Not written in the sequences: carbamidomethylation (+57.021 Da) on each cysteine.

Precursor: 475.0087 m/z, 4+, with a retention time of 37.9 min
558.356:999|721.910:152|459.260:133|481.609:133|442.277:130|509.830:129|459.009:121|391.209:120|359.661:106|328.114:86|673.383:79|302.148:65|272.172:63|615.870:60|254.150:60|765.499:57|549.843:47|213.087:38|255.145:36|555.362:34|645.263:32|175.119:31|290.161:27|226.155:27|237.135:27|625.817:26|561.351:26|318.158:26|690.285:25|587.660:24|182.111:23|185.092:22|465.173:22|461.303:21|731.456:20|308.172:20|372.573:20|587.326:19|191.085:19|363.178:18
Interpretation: M(ox)AVHPDDPPRPILGLPR (99%)
Modifications: oxidation on M1; Chemical formula: C84H137N25O23S; Share of listed intensity explained: 86%; Cleavages seen: 11 of 16; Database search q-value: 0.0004; Source protein: Mannonate dehydratase (uxuA, Q8XEG9); Position in protein: 230-246; Measured neutral mass: 1896.006 Da; Order not fixed by the main ion series: M1-H4, P11-I12, G14-L15
Annotation: 175.119 = y1; 185.092 = internal PD-CO; 191.085 = a2; 213.087 = internal PD; 237.135 = internal VH; 254.150 = b3-CH4SO; 255.145 = y2-NH3; 272.172 = y2; 308.172 = internal AVH; 328.114 = internal PDD; 372.573 = y10(3+); 391.209 = b4-CH4SO; 442.277 = y4; 459.009 = precursor-CH4SO(4+); 459.260 = precursor-CH4SO(4+) iso1; 461.303 = y8(2+); 465.173 = internal HPDD; 481.609 = y13(3+); 509.830 = y9(2+); 549.843 = y10-NH3(2+); 555.362 = y5; 558.356 = y10(2+); 561.351 = internal PPRPI; 615.870 = y11(2+); 673.383 = y12(2+); 721.910 = y13(2+); 765.499 = y7

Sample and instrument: Origin (species): Escherichia coli. The sample: run type: fraction series; strain: K12; material: cells; treatment: photo-leucine labelling and in-cell UV crosslinking; dose: 0.75 mM photo-leucine; time: 22 h growth; medium: M9 minimal medium with 0.2% glucose; extract: membrane fraction, crosslinked peptides enriched by SCX and SEC; fraction: SCX20_SEC10. Digestion of the proteins employed trypsin. Spectra were acquired on Orbitrap Fusion Lumos.